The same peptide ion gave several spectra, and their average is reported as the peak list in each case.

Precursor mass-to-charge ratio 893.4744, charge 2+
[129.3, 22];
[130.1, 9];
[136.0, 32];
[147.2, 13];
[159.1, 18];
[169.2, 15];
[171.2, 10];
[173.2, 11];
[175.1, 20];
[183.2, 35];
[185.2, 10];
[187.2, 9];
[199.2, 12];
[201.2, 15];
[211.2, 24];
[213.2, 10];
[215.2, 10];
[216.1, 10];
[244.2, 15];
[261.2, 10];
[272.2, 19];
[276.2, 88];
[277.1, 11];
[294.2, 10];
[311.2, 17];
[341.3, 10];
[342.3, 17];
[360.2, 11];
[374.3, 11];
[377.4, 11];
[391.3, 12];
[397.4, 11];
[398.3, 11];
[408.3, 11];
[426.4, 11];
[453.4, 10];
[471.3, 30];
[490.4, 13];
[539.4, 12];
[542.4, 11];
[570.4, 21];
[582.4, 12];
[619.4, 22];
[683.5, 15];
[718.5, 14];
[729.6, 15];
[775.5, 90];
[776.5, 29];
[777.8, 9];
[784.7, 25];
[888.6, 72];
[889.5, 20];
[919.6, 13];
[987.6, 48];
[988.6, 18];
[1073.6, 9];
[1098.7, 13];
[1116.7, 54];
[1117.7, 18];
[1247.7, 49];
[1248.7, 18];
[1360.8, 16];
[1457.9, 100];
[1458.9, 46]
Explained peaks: 173.2 [a2], 175.1 [y1], 183.2 [b2-18], 201.2 [b2], 276.2 [y2], 311.2 [b3-18], 374.3 [y3-17], 391.3 [y3], 408.3 [b4-18], 426.4 [b4], 490.4 [y4], 539.4 [b5], 619.4 [y5], 718.5 [y6], 729.6 [y13^2], 775.5 [y7], 776.5 [y7 iso1], 888.6 [y8], 889.5 [y8 iso1], 987.6 [y9], 988.6 [y9 iso1], 1098.7 [y10-18], 1116.7 [y10], 1117.7 [y10 iso1], 1247.7 [y11], 1248.7 [y11 iso1], 1360.8 [y12], 1457.9 [y13], 1458.9 [y13 iso1]
Possible peptides: {"LSQPLMEVLGVEVDTR": 0.99}
Monoisotopic mass: 1784.9342 Da; Explained intensity: 64%; Cleavages seen: 14 of 15; Order not shown by the fragments: L1-S2

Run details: Origin (species): Zea mays. Precursor fragmentation: HCD. MS2 resolution: low (0.5 m/z tolerance).